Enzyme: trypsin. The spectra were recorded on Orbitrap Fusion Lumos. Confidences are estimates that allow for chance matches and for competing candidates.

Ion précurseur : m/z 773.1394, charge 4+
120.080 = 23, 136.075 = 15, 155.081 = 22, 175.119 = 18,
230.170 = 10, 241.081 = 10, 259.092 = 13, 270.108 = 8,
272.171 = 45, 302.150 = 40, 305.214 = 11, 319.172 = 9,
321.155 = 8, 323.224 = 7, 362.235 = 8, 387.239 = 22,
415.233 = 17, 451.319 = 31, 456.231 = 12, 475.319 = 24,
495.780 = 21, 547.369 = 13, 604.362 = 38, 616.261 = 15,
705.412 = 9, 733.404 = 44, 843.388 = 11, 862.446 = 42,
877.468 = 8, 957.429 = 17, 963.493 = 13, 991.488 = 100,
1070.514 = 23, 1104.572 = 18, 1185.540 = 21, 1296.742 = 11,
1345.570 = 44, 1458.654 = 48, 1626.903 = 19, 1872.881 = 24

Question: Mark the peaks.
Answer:
m/z 175.12: y1 +R
m/z 319.17: y3 +SG
m/z 456.23: y4 +H
m/z 616.26: y5 +C(+57.02)
m/z 843.39: y7 +NL
m/z 957.43: y8 +N
m/z 1070.51: y9 +L
m/z 1185.54: y10 +D
m/z 1345.57: y11 +C(+57.02)
m/z 1458.65: y12 +L
m/z 1872.88: y16
m/z 362.24: b1 +(+304.21)-G
m/z 475.32: b2 +I
m/z 604.36: b3 +E
m/z 733.40: b4 +E
m/z 862.45: b5 +E
m/z 991.49: b6 +E
m/z 1104.57: b7 +I
m/z 705.41: a4
m/z 963.49: a6
m/z 155.08: int(PG)
m/z 241.08: int(EE-H2O)
m/z 259.09: int(EE)
m/z 302.15: int(PGF)
m/z 415.23: int(LPGF)
m/z 120.08: immonium F
m/z 305.21: whole tag

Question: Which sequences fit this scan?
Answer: (+304.21)-GIEEEEILPGFILC(+57.02)DLNNLC(+57.02)HSGR
Posterior probability: 99%
Alternatives: none close

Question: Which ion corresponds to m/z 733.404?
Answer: m/z 733.404 corresponds to b4, i.e. the first 4 residues (GIEE), charge 1+.